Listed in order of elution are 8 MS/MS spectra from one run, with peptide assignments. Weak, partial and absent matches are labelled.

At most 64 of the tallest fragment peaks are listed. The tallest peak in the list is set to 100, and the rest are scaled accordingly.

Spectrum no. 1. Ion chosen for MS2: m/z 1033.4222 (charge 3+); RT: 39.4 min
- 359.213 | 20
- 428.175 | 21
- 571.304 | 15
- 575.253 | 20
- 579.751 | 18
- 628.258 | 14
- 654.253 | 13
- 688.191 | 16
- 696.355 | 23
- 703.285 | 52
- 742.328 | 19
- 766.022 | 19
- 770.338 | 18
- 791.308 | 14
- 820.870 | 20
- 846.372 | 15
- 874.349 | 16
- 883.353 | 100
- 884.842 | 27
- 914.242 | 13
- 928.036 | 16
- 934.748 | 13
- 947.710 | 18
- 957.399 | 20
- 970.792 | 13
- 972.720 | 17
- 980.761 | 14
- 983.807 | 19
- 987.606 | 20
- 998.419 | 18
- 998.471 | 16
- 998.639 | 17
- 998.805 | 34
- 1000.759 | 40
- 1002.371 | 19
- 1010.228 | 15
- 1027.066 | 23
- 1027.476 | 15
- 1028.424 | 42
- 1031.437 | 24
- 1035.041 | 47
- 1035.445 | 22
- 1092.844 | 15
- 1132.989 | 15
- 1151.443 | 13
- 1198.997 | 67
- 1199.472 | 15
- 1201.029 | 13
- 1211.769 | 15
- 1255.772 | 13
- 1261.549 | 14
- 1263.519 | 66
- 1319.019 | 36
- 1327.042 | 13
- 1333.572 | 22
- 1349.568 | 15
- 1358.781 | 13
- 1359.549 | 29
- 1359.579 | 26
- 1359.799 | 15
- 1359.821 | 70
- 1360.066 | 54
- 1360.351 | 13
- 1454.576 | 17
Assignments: 696.355 (y5) | 579.751 (y9++) | 791.308 (y12++) | 883.353 (y14++) | 1327.042 (y22++) | 703.285 (b7) | 1333.572 (b13) | 1319.019 (b24++) | 654.253 (y10-H2O++) | 742.328 (y12-H3PO4++) | 874.349 (y14-H2O++) | 428.175 (b5-H2O) | 1000.759 (parent-H3PO4+++)
Peptide call: TSADAQEPAS(+79.97)PVVSPQQS(+79.97)PPTS(+79.97)PHTWR (0.15); else TSADAQEPASPVVS(+79.97)PQQS(+79.97)PPTS(+79.97)PHTWR (0.15)

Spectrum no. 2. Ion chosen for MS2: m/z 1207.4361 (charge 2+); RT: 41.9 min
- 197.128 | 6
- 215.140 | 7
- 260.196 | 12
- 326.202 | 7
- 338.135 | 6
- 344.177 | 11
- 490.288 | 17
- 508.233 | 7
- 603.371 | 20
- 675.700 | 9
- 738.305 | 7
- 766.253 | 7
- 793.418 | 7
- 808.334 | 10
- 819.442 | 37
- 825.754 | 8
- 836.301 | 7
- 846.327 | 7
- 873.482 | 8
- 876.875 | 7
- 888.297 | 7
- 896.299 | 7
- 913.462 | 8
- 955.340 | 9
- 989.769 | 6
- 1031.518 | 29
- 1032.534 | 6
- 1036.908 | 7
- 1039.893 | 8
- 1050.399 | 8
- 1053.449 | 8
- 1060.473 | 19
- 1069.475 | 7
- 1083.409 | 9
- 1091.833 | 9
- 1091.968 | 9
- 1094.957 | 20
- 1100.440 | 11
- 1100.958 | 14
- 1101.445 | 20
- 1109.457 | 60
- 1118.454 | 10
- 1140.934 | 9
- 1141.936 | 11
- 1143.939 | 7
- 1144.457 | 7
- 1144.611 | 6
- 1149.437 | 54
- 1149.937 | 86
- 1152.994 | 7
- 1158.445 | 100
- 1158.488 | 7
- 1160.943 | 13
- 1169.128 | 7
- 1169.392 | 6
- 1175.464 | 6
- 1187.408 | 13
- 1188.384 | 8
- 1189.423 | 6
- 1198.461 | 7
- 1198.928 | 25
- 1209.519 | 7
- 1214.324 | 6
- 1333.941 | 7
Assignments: 260.196 (y2) | 490.288 (y4) | 603.371 (y5) | 819.442 (y7) | 1031.518 (y9) | 1149.937 (y19++) | 738.305 (b6) | 1158.445 (parent-H3PO4++) | 1198.928 (parent-NH3++) | 197.128 (int(IT-H2O)) | 215.140 (int(IT))
Peptide call: DTYSDRS(+79.97)GSS(+79.97)S(+79.97)PDSEITELK (0.25); else DTYSDRSGS(+79.97)S(+79.97)S(+79.97)PDSEITELK (0.20); else DTYSDRS(+79.97)GS(+79.97)SS(+79.97)PDSEITELK (0.15); else DTYSDRS(+79.97)GS(+79.97)S(+79.97)SPDSEITELK (0.05)

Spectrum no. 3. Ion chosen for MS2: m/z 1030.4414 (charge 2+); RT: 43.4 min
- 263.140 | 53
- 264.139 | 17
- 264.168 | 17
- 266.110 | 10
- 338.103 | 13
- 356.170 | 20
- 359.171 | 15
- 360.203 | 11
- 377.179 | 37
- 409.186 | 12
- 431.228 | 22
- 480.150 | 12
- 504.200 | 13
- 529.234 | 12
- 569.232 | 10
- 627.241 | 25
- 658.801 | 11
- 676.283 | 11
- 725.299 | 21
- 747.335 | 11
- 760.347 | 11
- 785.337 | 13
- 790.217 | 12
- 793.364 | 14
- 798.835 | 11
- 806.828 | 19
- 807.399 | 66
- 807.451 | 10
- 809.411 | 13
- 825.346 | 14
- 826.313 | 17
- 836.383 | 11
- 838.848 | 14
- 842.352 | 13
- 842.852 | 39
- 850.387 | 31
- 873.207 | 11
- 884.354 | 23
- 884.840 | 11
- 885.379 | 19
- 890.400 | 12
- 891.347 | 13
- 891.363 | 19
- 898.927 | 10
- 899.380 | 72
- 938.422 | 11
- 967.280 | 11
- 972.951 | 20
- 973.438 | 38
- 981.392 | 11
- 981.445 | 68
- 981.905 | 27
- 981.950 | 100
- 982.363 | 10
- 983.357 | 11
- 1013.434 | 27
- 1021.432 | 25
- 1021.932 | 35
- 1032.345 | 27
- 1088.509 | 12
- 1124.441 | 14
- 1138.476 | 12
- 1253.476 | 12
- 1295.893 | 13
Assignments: 263.140 (y2) | 377.179 (y3) | 807.399 (y7) | 1124.441 (b9) | 1253.476 (b10) | 627.241 (b10++) | 725.299 (b12++) | 806.828 (b13++) | 842.352 (b14++) | 899.380 (b15++) | 359.171 (y3-H2O) | 480.150 (b4-NH3) | 793.364 (b14-H3PO4++) | 850.387 (b15-H3PO4++) | 898.927 (b16-H3PO4++) | 981.445 (parent-H3PO4++) | 1021.432 (parent-H2O++) | 1021.932 (parent-NH3++) | 431.228 (int(PVYA)) | 981.950 (parent-H3PO4++ M+1)
Peptide call: NSKS(+79.97)PTEYHEPVYANPF (0.90); else NS(+79.97)KSPTEYHEPVYANPF (0.05)

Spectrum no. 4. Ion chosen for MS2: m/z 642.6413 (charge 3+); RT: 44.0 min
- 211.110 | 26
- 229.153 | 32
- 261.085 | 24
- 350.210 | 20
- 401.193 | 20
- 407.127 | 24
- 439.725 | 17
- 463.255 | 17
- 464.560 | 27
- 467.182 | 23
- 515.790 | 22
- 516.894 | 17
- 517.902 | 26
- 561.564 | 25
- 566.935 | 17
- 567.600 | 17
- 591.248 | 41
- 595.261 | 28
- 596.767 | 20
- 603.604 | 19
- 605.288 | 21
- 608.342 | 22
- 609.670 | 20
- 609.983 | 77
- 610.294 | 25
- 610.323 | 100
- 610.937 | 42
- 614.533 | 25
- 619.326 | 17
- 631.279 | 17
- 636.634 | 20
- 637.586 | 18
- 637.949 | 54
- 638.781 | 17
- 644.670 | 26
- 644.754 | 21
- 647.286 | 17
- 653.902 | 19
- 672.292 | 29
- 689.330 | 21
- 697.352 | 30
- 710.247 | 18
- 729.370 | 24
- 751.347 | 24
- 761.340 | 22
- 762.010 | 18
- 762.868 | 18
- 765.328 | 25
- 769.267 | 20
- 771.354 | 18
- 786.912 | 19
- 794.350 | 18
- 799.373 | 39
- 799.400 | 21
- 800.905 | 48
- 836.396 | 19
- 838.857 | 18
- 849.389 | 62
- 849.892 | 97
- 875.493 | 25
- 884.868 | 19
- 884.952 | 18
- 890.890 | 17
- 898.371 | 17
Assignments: 229.153 (y2) | 463.255 (y4) | 875.493 (y8) | 771.354 (y14++) | 769.267 (b6) | 647.286 (b11++) | 849.389 (b15++) | 799.373 (b7-H3PO4) | 609.983 (parent-H3PO4+++) | 636.634 (parent-H2O+++) | 849.892 (b15++ M+1)
Peptide call: RLDS(+79.97)C(+57.02)GKPGELGLPHPL (0.25)

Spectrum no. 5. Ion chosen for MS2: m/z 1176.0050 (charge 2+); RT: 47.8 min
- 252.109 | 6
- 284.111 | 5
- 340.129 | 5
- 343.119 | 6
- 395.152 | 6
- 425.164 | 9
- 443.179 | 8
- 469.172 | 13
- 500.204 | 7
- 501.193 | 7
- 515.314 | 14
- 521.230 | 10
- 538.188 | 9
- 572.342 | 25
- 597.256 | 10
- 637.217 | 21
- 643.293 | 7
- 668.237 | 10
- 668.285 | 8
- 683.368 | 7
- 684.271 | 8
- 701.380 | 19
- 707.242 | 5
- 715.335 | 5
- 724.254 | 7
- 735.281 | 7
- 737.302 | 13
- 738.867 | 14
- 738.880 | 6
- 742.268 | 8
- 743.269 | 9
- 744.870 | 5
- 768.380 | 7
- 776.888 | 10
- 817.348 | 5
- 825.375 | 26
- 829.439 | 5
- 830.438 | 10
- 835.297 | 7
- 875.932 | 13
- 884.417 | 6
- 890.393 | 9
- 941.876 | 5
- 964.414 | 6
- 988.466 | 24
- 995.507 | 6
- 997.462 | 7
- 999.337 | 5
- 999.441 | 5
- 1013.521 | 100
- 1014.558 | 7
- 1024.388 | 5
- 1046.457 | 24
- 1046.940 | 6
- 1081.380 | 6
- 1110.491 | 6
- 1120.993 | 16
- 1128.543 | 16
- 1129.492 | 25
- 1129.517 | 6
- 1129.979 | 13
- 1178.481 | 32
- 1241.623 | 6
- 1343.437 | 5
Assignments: 515.314 (y5) | 572.342 (y6) | 701.380 (y7) | 829.439 (y8) | 1013.521 (y10) | 1128.543 (y11) | 1241.623 (y12) | 825.375 (y16++) | 1046.457 (y20++) | 683.368 (y7-H2O) | 995.507 (y10-H2O) | 884.417 (y18-H3PO4++) | 997.462 (y20-H3PO4++) | 340.129 (b3-NH3) | 469.172 (b4-NH3) | 684.271 (b6-H2O) | 742.268 (b7-NH3) | 443.179 (int(PESE))
Peptide call: QMPESEGPSS(+79.97)LDPSQEGPTGLK (0.50); else QMPESEGPS(+79.97)SLDPSQEGPTGLK (0.35)

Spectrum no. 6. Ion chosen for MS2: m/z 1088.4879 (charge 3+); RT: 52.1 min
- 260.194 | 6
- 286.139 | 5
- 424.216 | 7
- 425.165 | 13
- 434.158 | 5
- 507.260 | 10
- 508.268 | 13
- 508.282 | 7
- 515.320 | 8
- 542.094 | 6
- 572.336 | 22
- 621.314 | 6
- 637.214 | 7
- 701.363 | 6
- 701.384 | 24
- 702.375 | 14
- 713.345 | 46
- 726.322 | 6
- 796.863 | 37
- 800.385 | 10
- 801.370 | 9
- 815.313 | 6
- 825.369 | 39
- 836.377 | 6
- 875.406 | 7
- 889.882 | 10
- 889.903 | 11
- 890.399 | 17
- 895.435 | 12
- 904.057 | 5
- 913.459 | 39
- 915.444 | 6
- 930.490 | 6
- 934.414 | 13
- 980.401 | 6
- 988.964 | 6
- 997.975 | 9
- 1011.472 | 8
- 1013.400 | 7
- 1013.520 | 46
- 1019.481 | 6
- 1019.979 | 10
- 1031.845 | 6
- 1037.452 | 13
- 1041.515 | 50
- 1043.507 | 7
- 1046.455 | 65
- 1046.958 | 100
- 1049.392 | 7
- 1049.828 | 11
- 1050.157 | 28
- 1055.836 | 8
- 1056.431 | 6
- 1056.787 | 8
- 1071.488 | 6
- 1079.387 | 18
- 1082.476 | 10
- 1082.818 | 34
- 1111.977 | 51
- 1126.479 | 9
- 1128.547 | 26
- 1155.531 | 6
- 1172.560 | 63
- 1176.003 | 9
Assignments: 260.194 (y2) | 515.320 (y5) | 572.336 (y6) | 701.384 (y7) | 1013.520 (y10) | 507.260 (y10++) | 1128.547 (y11) | 621.314 (y12++) | 796.863 (y15++) | 825.369 (y16++) | 889.903 (y17++) | 1046.455 (y20++) | 1111.977 (y21++) | 1176.003 (y22++) | 286.139 (b3) | 713.345 (b7) | 800.385 (b8) | 913.459 (b9) | 1041.515 (b10) | 1172.560 (b11) | 1037.452 (y20-H2O++) | 895.435 (b9-H2O) | 1155.531 (b11-NH3) | 1055.836 (parent-H3PO4+++) | 1082.476 (parent-H2O+++) | 1082.818 (parent-NH3+++) | 890.399 (y17++ M+1) | 1046.958 (y20++ M+1)
Peptide call: PSTGELQSLQMPESEGPSS(+79.97)LDPSQEGPTGLK (0.65); else PSTGELQSLQMPESEGPS(+79.97)SLDPSQEGPTGLK (0.35)

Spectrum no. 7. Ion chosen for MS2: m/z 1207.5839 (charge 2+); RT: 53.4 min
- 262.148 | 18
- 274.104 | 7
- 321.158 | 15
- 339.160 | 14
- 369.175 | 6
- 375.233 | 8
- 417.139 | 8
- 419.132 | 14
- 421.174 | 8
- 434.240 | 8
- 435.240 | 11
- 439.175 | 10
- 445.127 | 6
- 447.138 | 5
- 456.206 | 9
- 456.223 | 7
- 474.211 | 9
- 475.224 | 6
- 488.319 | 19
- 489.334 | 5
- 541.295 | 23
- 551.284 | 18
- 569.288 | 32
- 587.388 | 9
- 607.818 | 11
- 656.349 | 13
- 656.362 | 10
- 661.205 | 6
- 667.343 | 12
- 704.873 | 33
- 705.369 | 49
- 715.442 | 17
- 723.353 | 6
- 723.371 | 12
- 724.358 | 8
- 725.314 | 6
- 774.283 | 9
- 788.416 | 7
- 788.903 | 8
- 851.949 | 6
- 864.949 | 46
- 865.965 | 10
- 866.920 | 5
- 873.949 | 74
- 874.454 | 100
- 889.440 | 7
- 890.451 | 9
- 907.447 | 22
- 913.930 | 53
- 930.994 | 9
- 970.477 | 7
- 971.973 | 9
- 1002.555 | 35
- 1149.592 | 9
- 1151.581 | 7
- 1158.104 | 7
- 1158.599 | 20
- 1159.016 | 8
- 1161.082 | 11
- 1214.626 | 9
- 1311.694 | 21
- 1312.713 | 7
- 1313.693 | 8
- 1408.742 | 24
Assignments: 262.148 (y2) | 375.233 (y3) | 488.319 (y4) | 587.388 (y5) | 715.442 (y6) | 1002.555 (y9) | 1214.626 (y11) | 607.818 (y11++) | 1311.694 (y12) | 656.349 (y12++) | 1408.742 (y13) | 704.873 (y13++) | 913.930 (y17++) | 970.477 (y18++) | 274.104 (b3) | 474.211 (b5) | 864.949 (y17-H3PO4++) | 369.175 (b4-H2O) | 456.206 (b5-H2O) | 569.288 (b6-H2O) | 723.371 (b8-H2O) | 907.447 (b10-H3PO4) | 1158.104 (parent-H3PO4++) | 419.132 (int(PGPS(+79.97))) | 705.369 (y13++ M+1) | 1158.599 (parent-H3PO4++ M+1)
Peptide call: GESLSLPGPS(+79.97)PPPDGTEQVIISR via the M+1 peak (0.98)

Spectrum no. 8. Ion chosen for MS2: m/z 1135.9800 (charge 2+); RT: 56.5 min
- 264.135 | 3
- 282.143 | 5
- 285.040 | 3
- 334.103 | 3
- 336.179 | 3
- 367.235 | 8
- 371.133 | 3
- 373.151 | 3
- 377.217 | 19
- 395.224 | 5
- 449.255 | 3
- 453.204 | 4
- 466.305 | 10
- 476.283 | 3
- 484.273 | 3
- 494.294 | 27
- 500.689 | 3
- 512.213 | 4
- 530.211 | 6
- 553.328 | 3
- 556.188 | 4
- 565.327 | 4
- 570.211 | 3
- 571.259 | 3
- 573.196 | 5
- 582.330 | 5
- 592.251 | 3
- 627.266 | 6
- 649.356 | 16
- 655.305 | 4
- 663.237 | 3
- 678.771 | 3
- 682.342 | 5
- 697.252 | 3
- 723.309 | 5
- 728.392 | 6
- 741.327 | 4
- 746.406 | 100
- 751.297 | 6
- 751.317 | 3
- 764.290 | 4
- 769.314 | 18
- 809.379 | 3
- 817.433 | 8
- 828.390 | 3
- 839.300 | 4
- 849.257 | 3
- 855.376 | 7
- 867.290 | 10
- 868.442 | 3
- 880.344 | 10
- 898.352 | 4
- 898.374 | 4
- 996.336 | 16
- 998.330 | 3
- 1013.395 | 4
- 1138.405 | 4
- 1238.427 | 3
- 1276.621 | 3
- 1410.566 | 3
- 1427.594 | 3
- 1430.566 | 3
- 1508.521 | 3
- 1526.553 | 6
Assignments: 649.356 (y6) | 746.406 (y7) | 817.433 (y8) | 867.290 (b7) | 996.336 (b8) | 1238.427 (b11) | 728.392 (y7-H2O) | 371.133 (b3-H2O) | 573.196 (b5-H3PO4) | 769.314 (b7-H3PO4) | 898.352 (b8-H3PO4) | 1427.594 (b14-H3PO4) | 1508.521 (b14-NH3) | 839.300 (a7) | 264.135 (int(PPS-H2O)) | 282.143 (int(PPS)) | 395.224 (int(PPSL)) | 484.273 (int(PSLVS)) | 494.294 (int(PPSLV))
Peptide call: EC(+57.02)VDS(+79.97)PVEGGQSEAPPSLVSF (0.90)

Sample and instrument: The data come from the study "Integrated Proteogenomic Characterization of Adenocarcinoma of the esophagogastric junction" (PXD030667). The sample derives from Homo sapiens. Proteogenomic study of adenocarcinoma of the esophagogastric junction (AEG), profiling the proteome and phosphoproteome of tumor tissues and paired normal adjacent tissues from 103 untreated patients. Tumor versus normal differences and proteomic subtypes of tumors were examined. The peptides result from digestion with trypsin. Spectrometer: autoflex.